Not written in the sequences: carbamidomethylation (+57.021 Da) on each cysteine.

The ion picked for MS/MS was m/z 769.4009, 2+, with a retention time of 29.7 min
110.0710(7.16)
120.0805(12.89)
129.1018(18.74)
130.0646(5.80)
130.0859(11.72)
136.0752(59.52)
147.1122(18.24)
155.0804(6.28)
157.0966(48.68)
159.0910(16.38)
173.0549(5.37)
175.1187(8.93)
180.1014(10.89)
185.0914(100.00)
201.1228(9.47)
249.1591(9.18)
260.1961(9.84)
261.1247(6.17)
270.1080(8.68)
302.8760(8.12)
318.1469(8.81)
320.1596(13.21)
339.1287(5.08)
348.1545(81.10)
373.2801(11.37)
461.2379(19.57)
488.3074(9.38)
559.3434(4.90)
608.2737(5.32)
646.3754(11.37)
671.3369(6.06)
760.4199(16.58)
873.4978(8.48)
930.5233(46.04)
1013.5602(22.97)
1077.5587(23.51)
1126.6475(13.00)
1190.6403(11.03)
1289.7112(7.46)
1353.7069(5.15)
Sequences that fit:
* (+26)-SAYLM(ox)GLNSADLLK (85%)
Mods: an acetaldehyde adduct on the N-terminus and oxidation on M5; Monoisotopic mass: 1536.7858 Da; Precursor mass error: +1.0 ppm
Peak labels: 147.1122: y1 +K, 260.1961: y2 +L, 373.2801: y3 +L, 488.3074: y4 +D, 559.3434: y5 +A, 646.3754: y6 +S, 760.4199: y7 +N, 873.4978: y8 +L, 930.5233: y9 +G, 1077.5587: y10 +M(ox), 1190.6403: y11 +L, 1353.7069: y12 +Y, 185.0914: b2 +(+26)-SA, 348.1545: b3 +Y, 461.2379: b4 +L, 608.2737: b5 +M(ox), 129.1018: y1-H2O, 130.0859: y1-NH3, 1013.5602: y10-CH4SO, 1126.6475: y11-CH4SO, 1289.7112: y12-CH4SO, 157.0966: a2, 320.1596: a3, 261.1247: int LM(ox), 318.1469: int LM(ox)G, 136.0752: immonium Y

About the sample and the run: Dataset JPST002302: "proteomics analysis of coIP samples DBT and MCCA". The biological source of the sample is Mus musculus. Recorded for this sample: genotype: wild type; treatment: anti-MCCA antibody pull-down. Digestion enzyme: trypsin. MS instrument: Q Exactive | fragmentation: HCD.